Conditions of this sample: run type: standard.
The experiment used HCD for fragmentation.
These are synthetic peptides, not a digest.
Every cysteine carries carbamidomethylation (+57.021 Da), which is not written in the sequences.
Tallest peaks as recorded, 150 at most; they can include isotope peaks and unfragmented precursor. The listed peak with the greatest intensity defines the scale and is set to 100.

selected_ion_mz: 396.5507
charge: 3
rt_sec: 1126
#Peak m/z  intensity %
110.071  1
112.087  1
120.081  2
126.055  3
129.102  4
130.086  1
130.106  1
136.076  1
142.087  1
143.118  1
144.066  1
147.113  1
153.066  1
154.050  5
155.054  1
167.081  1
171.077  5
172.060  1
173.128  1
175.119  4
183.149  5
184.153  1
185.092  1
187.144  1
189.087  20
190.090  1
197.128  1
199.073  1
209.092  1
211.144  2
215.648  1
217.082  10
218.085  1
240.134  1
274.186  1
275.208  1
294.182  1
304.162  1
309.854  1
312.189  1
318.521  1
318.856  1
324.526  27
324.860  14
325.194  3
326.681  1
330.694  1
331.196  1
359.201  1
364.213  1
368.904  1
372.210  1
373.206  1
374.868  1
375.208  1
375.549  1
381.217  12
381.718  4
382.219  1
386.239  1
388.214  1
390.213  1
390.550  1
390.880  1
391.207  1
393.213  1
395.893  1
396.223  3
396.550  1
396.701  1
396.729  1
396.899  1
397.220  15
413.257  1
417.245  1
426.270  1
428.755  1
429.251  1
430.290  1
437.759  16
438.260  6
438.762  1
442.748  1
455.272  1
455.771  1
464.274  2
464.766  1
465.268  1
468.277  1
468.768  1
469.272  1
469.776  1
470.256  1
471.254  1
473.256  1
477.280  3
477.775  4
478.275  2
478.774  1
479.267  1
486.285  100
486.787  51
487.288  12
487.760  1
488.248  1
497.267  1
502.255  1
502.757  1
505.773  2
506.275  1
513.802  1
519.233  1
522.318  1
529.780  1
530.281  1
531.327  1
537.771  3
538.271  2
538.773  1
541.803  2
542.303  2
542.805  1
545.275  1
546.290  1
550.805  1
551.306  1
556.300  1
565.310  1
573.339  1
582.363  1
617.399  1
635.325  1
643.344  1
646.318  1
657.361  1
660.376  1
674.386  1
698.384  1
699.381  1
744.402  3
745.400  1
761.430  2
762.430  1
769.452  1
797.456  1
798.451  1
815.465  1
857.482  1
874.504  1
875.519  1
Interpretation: SEPLTTERVR
Conf.: almost certain, 99%
Mods: none | Chemical formula: C49H86N16O18 | Calculated mass: 1186.6306 Da | Precursor error: -0.3 ppm | Explained intensity: 77% | Backbone bonds with an ion: 8 of 9 | Precursor neutral mass: 1186.630 Da | Order not shown by the fragments: T6-E7
Fragment matches:
  175.119 y1
  274.186 y2
  430.290 y3
  215.648 y3++
  660.376 y5
  330.694 y5++
  761.430 y6
  381.217 y6++
  874.504 y7
  437.759 y7++
  486.285 y8++
  324.526 y8+++
  550.805 y9++
  217.082 b2
  542.303 y4-NH3
  744.402 y6-NH3
  372.210 y6-H2O++
  857.482 y7-NH3
  428.755 y7-H2O++
  477.280 y8-H2O++
  477.775 y8-NH3++
  541.803 y9-H2O++
  199.073 b2-H2O
  189.087 a2
  390.550 precursor-H2O+++
  396.550 precursor+++
  183.149 int. PL-CO
  211.144 int. PL
  294.182 int. PLT-H2O
  312.189 int. PLT
  488.248 int. TTER
  698.384 int. PLTTER
  112.087 immonium R-NH3
  184.153 int. PL-CO isotope
  190.090 a2 isotope
  218.085 b2 isotope
  324.860 y8+++ isotope
  325.194 y8+++ 2nd isotope
  331.196 y5++ isotope
  381.718 y6++ isotope
  382.219 y6++ 2nd isotope
  438.260 y7++ isotope
  438.762 y7++ 2nd isotope
  478.275 y8-NH3++ isotope
  478.774 y8-NH3++ 2nd isotope
  486.787 y8++ isotope
  487.288 y8++ 2nd isotope
  551.306 y9++ isotope
  699.381 int. PLTTER isotope
  745.400 y6-NH3 isotope
  762.430 y6 isotope